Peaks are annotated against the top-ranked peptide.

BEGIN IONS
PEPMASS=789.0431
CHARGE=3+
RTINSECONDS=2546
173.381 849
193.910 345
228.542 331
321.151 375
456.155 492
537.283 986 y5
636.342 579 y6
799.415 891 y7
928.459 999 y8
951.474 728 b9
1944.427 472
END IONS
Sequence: IAAHQMEVAEEDLEYVGASFR, good
Mods: none
Molecular formula: C103H157N27O35S
Explained intensity: 59%
Bonds covered: 5 of 20
Protein: Carbon monoxide dehydrogenase large chain (cutL1, A0A0D8FW69)
Location: 576-596
Organism: Ferrimicrobium acidiphilum
Observed mass: 2364.107 Da
Order not shown by the fragments: I1-A9, E10-L13, G17-R21

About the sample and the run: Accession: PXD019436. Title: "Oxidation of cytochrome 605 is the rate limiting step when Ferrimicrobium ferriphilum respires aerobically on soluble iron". Species of origin: Ferrimicrobium acidiphilum DSM 19497. The sample: strain: DSM 19497; material: cells. Enzyme: trypsin. Run on Orbitrap Fusion, fragmented with HCD.